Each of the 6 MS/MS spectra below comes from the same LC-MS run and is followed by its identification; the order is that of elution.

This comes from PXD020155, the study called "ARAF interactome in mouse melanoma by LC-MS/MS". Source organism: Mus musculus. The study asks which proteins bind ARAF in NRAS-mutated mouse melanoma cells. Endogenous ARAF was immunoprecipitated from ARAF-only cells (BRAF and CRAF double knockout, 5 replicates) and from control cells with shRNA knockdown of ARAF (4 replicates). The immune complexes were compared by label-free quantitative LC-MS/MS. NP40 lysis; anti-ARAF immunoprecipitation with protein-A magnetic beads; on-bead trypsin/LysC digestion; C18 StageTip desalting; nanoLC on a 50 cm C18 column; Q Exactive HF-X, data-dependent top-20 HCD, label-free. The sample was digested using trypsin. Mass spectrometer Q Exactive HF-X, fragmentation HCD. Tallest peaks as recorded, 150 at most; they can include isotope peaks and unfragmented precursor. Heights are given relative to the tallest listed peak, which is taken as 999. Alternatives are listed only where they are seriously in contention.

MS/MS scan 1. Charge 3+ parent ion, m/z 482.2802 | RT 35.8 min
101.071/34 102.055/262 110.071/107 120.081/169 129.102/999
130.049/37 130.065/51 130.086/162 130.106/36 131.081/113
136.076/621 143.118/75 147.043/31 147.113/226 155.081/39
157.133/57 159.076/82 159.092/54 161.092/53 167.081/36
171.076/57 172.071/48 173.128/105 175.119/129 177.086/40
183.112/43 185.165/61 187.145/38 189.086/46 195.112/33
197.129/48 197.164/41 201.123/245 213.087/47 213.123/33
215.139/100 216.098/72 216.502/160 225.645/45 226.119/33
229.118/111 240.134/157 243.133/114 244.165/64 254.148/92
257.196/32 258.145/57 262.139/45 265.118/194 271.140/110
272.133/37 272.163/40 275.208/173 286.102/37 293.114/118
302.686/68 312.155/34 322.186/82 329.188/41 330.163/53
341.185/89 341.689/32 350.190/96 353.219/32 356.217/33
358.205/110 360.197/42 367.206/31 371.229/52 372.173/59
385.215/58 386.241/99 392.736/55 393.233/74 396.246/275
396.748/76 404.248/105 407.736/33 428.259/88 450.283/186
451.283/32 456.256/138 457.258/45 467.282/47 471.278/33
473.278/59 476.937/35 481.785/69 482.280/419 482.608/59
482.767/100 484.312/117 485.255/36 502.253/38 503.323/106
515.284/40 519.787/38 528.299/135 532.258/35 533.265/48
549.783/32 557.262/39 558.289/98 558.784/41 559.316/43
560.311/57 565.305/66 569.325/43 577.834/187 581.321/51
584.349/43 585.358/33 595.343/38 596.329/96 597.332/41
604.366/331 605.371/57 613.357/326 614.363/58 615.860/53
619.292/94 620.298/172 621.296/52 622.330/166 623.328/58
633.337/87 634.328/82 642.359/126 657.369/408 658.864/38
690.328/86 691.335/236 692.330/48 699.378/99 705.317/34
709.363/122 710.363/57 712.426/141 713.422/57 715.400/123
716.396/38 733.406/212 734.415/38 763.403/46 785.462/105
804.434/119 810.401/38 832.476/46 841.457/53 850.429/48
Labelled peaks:
147.113  y1
275.208  y2
404.248  y3
503.323  y4
604.366  y5
302.686  y5++
733.406  y6
367.206  y6++
832.476  y7
658.864  y11++
371.229  b3
484.312  b4
613.357  b5
712.426  b6
841.457  b7
129.102  y1-H2O
130.086  y1-NH3
257.196  y2-H2O
386.241  y3-H2O
715.400  y6-H2O
358.205  y6-H2O++
407.736  y7-H2O++
353.219  b3-H2O
467.282  b4-NH3
595.343  b5-H2O
596.329  b5-NH3
585.358  a5
482.280  precursor+++
312.155  int. VET-H2O
330.163  int. VET
356.217  int. LEL
372.173  int. ELE
102.055  E immonium
597.332  b5-NH3 13C
605.371  y5 13C
614.363  b5 13C
734.415  y6 13C
Top hit: KLELEVETVEKK
Estimated probability: 98%
Bond coverage: 10 of 11
From protein: Protein HIRA (Hira, Q61666)
Species: Mus musculus
Residues the ladder does not order: L2-E3
Likely also present: YEVNGVKPSIGQR (3+, m/z 482.93): y1 175.119, b2 293.114, y3 360.197, y5 560.311, y6 657.369, y7 785.462

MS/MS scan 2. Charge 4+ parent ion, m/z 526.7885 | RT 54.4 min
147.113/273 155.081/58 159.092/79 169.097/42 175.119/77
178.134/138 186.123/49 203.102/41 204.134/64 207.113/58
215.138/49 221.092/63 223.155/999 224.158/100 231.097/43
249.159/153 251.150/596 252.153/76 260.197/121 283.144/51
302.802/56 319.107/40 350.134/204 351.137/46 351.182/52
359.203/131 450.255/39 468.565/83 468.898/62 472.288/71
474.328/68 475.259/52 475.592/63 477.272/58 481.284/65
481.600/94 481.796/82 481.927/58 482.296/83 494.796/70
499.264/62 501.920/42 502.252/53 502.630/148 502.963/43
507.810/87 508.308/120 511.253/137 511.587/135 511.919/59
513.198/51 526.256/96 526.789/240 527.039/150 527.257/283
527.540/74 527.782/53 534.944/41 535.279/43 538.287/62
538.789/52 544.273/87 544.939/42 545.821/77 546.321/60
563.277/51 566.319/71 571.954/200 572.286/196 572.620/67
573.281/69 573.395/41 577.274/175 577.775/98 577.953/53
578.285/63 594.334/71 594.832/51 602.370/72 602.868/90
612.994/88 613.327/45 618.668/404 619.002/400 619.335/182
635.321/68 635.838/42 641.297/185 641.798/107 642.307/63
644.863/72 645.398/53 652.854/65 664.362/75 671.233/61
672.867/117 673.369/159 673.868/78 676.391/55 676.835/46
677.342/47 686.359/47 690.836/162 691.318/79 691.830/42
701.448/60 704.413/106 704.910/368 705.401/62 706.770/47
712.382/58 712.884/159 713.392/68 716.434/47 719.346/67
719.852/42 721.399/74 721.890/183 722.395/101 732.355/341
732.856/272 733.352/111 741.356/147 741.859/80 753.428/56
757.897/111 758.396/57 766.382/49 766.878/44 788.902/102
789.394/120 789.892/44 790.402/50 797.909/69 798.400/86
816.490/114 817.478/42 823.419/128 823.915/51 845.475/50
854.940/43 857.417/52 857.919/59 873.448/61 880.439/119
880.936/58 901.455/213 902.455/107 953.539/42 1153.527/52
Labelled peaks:
147.113  y1
260.197  y2
474.328  y4
573.395  y5
701.448  y6
816.490  y7
953.539  y8
477.272  y8++
618.668  y16+++
251.150  b2
823.419  b7
468.565  b12+++
511.253  b13+++
544.273  b14+++
577.953  b15+++
857.417  b15-H2O++
223.155  a2
526.789  precursor++++
573.281  int. PGFRD
686.359  int. PGFRDL
224.158  a2 13C
252.153  b2 13C
468.898  b12+++ 13C
511.587  b13+++ 13C
511.919  b13+++ 13C2
527.039  precursor++++ 13C
578.285  b15+++ 13C
619.002  y16+++ 13C
619.335  y16+++ 13C2
857.919  b15-H2O++ 13C
Top hit: HIPGFRDLSQHDQVTLLK
Estimated probability: 99%
Bond coverage: 10 of 17
From protein: Nuclear receptor subfamily 1 group D member 1 (Nr1d1, Q3UV55)
Species: Mus musculus
Residues the ladder does not order: H1-I2, P3-D7, L8-Q10

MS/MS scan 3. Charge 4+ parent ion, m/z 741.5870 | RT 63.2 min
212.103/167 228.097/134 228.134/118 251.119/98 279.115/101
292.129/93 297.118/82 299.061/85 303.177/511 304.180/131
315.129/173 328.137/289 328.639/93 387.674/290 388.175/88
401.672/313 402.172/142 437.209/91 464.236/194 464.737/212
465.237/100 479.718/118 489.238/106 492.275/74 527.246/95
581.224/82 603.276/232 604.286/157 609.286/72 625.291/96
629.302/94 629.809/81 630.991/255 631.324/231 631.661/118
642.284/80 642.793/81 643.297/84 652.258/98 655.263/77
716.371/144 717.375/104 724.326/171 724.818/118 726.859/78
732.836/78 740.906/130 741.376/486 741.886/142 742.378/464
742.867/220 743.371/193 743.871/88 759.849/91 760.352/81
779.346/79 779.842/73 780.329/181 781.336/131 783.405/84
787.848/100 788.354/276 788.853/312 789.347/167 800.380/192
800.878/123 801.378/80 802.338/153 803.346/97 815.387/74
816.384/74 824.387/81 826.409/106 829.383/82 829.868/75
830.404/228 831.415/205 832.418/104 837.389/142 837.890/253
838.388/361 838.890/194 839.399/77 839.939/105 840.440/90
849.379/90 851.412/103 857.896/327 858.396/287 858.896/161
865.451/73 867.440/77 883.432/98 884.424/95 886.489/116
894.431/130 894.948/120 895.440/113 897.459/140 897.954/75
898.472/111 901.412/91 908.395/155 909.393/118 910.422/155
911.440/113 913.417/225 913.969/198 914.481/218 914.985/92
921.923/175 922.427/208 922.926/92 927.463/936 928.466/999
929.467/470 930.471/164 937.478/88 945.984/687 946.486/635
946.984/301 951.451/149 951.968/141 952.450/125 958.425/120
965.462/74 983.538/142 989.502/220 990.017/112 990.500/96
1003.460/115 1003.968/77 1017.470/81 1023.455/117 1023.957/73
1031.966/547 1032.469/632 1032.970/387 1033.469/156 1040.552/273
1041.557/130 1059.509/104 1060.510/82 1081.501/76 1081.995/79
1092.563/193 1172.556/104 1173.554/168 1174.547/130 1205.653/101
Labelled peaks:
867.440  y6
629.302  y9++
800.380  y12++
857.896  y13++
921.923  y14++
1003.460  y15++
1031.966  y16++
1081.501  y17++
655.263  b5
328.137  b5++
802.338  b6
401.672  b6++
901.412  b7
958.425  b8
479.718  b8++
965.462  y7-NH3
849.379  y13-NH3++
913.417  y14-NH3++
1023.455  y16-NH3++
328.639  b5++ 13C
402.172  b6++ 13C
629.809  y9++ 13C
800.878  y12++ 13C
801.378  y12++ 13C2
803.346  b6 13C
858.396  y13++ 13C
858.896  y13++ 13C2
922.427  y14++ 13C
922.926  y14++ 13C2
1003.968  y15++ 13C
1023.957  y16-NH3++ 13C
1032.469  y16++ 13C
1032.970  y16++ 13C2
1033.469  y16++ 13C3
1081.995  y17++ 13C
Top hit: HHHENFVGYQDDNLFQDEMRYLR
Estimated probability: 90%
Bond coverage: 9 of 22
From protein: E3 ubiquitin-protein ligase MYCBP2 (Mycbp2, Q7TPH6)
Species: Mus musculus
Residues the ladder does not order: H1-N5, D12-L14, F15-D17, E18-R23

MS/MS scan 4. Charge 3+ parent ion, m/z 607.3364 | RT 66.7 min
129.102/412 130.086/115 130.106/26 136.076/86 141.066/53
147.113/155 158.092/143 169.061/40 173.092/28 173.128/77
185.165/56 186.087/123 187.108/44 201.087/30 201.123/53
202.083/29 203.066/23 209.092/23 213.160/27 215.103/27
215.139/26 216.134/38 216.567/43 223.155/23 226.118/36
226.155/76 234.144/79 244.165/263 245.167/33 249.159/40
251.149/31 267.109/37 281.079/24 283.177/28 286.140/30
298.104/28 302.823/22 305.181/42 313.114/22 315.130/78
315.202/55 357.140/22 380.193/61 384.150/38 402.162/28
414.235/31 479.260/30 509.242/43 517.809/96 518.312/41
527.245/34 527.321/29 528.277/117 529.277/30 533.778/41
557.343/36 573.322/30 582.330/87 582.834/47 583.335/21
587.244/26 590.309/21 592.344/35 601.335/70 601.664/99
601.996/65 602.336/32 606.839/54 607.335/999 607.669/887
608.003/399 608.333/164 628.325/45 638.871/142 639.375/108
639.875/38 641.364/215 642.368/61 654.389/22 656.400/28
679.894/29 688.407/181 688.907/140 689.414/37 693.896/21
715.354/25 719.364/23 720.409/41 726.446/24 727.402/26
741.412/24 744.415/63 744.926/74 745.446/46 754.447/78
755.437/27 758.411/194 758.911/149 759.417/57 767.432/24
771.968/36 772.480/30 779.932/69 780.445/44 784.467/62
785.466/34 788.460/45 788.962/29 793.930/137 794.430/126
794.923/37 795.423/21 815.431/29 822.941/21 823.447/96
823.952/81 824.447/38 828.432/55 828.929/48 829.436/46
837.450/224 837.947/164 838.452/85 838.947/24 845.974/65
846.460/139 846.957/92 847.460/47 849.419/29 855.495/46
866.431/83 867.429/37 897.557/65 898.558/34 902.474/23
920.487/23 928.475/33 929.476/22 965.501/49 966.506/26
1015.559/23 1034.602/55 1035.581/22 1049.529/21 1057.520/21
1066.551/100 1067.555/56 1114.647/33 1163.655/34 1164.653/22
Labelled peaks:
147.113  y1
234.144  y2
305.181  y3
719.364  y6
866.431  y7
965.501  y8
1066.551  y9
533.778  y9++
528.277  b4
641.364  b5
754.447  b6
855.495  b7
693.896  b11++
758.411  b12++
793.930  b13++
837.450  b14++
129.102  y1-H2O
130.086  y1-NH3
216.134  y2-H2O
849.419  y7-NH3
1049.529  y9-NH3
823.447  y14-H2O++
828.432  b14-H2O++
726.446  a6
601.335  precursor-H2O+++
601.664  precursor-NH3+++
607.335  precursor+++
130.106  y1-H2O 13C
529.277  b4 13C
601.996  precursor-NH3+++ 13C
602.336  precursor-NH3+++ 13C2
607.669  precursor+++ 13C
608.003  precursor+++ 13C2
608.333  precursor+++ 13C3
642.368  b5 13C
758.911  b12++ 13C
759.417  b12++ 13C2
794.430  b13++ 13C
823.952  y14-H2O++ 13C
824.447  y14-H2O++ 13C2
828.929  b14-H2O++ 13C
829.436  b14-H2O++ 13C2
837.947  b14++ 13C
838.452  b14++ 13C2
838.947  b14++ 13C3
867.429  y7 13C
966.506  y8 13C
1067.555  y9 13C
Top hit: RLEELITVFREEASK
Estimated probability: 99%
Bond coverage: 10 of 14
From protein: Mitochondrial tRNA methylthiotransferase CDK5RAP1 (Cdk5rap1, Q8BTW8)
Species: Mus musculus
Residues the ladder does not order: R1-E4, R10-E11

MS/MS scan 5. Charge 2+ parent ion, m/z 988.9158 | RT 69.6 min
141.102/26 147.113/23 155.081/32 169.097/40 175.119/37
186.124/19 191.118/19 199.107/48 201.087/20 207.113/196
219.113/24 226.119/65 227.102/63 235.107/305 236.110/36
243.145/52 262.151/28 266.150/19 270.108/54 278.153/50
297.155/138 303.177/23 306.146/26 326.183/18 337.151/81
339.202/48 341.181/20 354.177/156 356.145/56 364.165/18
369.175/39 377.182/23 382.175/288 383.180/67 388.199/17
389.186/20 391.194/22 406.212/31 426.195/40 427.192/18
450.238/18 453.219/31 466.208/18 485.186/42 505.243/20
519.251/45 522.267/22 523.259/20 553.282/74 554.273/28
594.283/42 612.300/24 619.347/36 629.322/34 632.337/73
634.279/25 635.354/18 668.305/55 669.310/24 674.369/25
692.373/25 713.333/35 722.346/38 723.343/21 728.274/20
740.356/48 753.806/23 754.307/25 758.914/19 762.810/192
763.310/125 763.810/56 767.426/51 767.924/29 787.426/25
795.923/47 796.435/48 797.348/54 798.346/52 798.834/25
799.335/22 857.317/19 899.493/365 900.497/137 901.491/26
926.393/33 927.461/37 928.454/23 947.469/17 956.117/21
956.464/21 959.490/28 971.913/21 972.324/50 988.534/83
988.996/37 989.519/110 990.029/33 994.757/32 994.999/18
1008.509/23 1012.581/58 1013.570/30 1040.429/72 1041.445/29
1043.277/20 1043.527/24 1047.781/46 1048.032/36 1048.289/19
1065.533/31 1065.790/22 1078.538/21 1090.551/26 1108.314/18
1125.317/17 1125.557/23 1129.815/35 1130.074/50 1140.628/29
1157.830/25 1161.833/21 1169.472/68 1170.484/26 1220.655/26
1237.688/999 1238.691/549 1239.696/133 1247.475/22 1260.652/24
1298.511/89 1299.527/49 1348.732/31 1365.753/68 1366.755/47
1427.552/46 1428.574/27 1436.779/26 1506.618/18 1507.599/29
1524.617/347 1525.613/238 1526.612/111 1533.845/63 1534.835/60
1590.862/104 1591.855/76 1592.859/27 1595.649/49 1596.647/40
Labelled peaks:
147.113  y1
278.153  y2
406.212  y3
553.282  y4
668.305  y5
797.348  y6
926.393  y7
1040.429  y8
1169.472  y9
1298.511  y10
1427.552  y11
1524.617  y12
762.810  y12++
1595.649  y13
235.107  b2
382.175  b3
453.219  b4
388.199  y3-H2O
389.186  y3-NH3
1506.618  y12-H2O
1507.599  y12-NH3
753.806  y12-H2O++
754.307  y12-NH3++
364.165  b3-H2O
207.113  a2
354.177  a3
356.145  int. PEE
485.186  int. PEEE
728.274  int. PEEENE
236.110  b2 13C
383.180  b3 13C
669.310  y5 13C
763.310  y12++ 13C
763.810  y12++ 13C2
798.346  y6 13C
1170.484  y9 13C
1525.613  y12 13C
1526.612  y12 13C2
1596.647  y13 13C
Top hit: SFFAPEEENEEDFQMK
Estimated probability: 99%
Bond coverage: 14 of 15
From protein: Transcription initiation factor TFIID subunit 1 (Taf1, Q80UV9)
Species: Mus musculus
Residues the ladder does not order: S1-F2
Likely also present: EASVGPAQPQLPAVLQESR (2+, m/z 989.02): y1 175.119, b2 201.087, y2 262.151, y3 391.194, y4 519.251, b7 612.300, y5 632.337, b8 740.356, y8 899.493, y9 1012.581, y10 1140.628, y11 1237.688, y12 1365.753, y13 1436.779, y14 1533.845, y15 1590.862

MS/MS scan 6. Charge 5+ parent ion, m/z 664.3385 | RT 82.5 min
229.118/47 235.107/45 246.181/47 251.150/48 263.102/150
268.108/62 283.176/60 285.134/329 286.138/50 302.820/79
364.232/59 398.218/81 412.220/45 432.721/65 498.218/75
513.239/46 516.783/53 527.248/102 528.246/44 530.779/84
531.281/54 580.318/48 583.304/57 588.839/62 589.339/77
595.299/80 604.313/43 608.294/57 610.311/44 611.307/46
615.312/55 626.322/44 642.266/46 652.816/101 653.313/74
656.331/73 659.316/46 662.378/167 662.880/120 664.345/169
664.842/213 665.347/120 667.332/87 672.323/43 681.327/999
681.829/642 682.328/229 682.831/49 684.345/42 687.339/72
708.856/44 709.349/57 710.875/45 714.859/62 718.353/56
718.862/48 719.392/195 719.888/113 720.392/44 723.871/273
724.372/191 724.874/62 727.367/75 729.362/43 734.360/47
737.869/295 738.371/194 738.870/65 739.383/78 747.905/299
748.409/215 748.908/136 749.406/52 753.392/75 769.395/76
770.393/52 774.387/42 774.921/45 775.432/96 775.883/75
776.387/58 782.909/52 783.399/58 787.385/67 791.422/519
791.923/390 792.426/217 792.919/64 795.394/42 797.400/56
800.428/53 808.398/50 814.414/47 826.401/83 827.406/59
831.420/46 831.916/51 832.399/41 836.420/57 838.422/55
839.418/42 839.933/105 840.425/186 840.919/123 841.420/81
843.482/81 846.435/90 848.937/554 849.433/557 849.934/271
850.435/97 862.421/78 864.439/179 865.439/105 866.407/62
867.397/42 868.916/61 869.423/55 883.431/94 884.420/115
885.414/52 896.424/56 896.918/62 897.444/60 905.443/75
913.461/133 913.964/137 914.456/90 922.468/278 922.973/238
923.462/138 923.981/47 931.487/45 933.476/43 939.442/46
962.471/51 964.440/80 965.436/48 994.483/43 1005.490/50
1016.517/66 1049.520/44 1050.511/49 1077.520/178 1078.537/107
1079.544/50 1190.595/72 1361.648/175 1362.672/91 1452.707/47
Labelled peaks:
246.181  y2
588.839  y9++
662.378  y10++
719.392  y11++
747.905  y12++
791.422  y13++
848.937  y14++
922.468  y15++
615.312  y15+++
285.134  b2
398.218  b3
626.322  b5
864.439  b7
432.721  b7++
530.779  b9++
595.299  b10++
652.816  b11++
1361.648  b12
681.327  b12++
737.869  b13++
868.916  b15++
710.875  y11-NH3++
782.909  y13-NH3++
839.933  y14-H2O++
840.425  y14-NH3++
913.461  y15-H2O++
672.323  b12-H2O++
229.118  int. LD
235.107  int. FD-CO
251.150  int. HL
263.102  int. FD
286.138  int. DGI
498.218  int. PVEDG
611.307  int. PVEDGI
531.281  b9++ 13C
589.339  y9++ 13C
653.313  b11++ 13C
662.880  y10++ 13C
681.829  b12++ 13C
682.328  b12++ 13C2
682.831  b12++ 13C3
719.888  y11++ 13C
720.392  y11++ 13C2
738.371  b13++ 13C
738.870  b13++ 13C2
748.409  y12++ 13C
748.908  y12++ 13C2
749.406  y12++ 13C3
791.923  y13++ 13C
792.426  y13++ 13C2
840.919  y14-NH3++ 13C
841.420  y14-NH3++ 13C2
849.433  y14++ 13C
849.934  y14++ 13C2
850.435  y14++ 13C3
865.439  b7 13C
869.423  b15++ 13C
913.964  y15-H2O++ 13C
922.973  y15++ 13C
Top hit: FHLDLTHPVEDGIFDSGNFEQFLREKVK
Estimated probability: 99%
Bond coverage: 16 of 27
From protein: Ribosomal protein eL22-like 1 (Rpl22l1, Q9D7S7)
Species: Mus musculus
Residues the ladder does not order: F1-H2, D4-L5, T6-H7, P8-V9, E20-K26, V27-K28